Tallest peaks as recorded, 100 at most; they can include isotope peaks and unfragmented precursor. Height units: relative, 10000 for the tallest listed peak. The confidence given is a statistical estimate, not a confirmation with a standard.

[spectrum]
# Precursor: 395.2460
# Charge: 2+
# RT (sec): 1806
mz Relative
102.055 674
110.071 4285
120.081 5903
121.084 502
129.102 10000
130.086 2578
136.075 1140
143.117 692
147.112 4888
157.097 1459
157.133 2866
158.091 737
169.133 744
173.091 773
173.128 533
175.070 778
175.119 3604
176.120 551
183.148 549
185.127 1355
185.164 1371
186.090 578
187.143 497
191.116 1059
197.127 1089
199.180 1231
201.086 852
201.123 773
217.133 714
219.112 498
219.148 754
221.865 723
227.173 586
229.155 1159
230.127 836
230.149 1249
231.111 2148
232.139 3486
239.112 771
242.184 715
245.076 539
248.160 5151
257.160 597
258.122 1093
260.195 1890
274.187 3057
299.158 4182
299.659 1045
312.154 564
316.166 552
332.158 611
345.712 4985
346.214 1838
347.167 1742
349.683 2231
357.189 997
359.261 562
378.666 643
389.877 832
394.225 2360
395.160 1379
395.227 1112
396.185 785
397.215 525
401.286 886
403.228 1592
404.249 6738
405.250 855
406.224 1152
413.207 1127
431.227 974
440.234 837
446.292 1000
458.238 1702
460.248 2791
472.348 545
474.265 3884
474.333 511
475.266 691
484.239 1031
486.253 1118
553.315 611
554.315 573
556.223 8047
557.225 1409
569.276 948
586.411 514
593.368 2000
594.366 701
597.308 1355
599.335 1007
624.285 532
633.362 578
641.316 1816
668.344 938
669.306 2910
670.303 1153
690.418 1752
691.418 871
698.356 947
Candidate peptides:
#1 VPFSVLK: very high
Elemental formula: C39H64N8O9; Calculated monoisotopic mass: 788.4796 Da; Error: -2.8 ppm; Share of listed intensity explained: 27%; Backbone bonds with an ion: 6 of 6; Observed mass: 788.477 Da
Identified fragments:
imm F: 120.08
imm F 13C: 121.08
y1-H2O: 129.10
y1-NH3: 130.09
y1: 147.11
a2: 169.13
b2: 197.13
y2-H2O: 242.18
y2: 260.20
y6²⁺: 345.71
y6²⁺ 13C: 346.21
y3: 359.26
b4: 431.23
y4: 446.29
y5: 593.37
y5 13C: 594.37
y6: 690.42
y6 13C: 691.42

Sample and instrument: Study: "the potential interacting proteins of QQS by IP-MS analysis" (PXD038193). The sample is from Arabidopsis thaliana. Conditions of this sample: material: anthers; time: flower stage 12-15; genotype: QQS overexpression (35S:QQS-GFP); extract: anti-GFP immunoprecipitation. The proteins underwent trypsin digestion. Spectra were acquired by HCD fragmentation; the instrument was LTQ.